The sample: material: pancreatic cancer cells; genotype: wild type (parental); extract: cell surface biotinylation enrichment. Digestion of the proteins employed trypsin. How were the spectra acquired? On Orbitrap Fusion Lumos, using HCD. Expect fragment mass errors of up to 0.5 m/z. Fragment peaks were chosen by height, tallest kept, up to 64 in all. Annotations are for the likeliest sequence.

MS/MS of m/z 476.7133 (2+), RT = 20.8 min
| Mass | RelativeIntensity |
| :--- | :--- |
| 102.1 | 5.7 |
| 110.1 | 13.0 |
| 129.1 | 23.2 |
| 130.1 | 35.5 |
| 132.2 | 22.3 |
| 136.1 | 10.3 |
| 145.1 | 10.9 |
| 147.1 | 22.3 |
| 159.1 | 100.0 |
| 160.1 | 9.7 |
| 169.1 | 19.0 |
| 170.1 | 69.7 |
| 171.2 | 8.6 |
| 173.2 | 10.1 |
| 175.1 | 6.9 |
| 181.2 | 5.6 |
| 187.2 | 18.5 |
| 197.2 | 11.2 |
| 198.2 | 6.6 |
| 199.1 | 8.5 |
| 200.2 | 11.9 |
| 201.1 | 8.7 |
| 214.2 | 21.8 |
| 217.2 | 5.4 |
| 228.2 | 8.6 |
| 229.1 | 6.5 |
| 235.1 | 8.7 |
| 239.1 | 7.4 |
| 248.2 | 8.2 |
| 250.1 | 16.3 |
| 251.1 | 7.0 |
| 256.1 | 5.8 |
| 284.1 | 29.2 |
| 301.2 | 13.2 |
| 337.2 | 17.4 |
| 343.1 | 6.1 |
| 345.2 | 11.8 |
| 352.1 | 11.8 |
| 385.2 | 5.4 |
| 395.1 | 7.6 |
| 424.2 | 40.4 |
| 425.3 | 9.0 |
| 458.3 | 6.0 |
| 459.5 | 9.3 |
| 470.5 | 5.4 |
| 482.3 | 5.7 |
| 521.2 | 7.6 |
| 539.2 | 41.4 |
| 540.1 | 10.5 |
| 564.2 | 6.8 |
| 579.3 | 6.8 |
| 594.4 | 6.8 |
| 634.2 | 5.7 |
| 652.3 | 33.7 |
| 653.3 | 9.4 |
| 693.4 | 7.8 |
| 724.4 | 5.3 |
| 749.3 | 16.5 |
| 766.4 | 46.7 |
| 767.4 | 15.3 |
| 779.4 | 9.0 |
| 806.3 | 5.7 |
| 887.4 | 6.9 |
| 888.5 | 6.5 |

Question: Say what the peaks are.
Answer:
- 147.1: y1 +K
- 250.1: y2 +C
- 337.2: y3 +S
- 424.2: y4 +S
- 539.2: y5 +D
- 652.3: y6 +I
- 766.4: y7 +N
- 301.2: b2 +WN
- 806.3: b7
- 129.1: y1-18
- 521.2: y5-18
- 634.2: y6-18
- 749.3: y7-17
- 284.1: b2-17
- 425.3: y4 isotope
- 540.1: y5 isotope
- 653.3: y6 isotope
- 767.4: y7 isotope

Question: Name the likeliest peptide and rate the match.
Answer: WNIDSSCK - firm

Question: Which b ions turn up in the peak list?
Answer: b2 and b7.

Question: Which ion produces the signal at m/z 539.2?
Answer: m/z: 539.2 | Ion: y5 | Description: the last 5 residues (DSSCK), charge 1+

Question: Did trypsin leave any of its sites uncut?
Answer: Missed sites: 0.

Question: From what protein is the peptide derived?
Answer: Transferrin receptor protein 1 (Tfrc, Q62351), residues 359 to 366.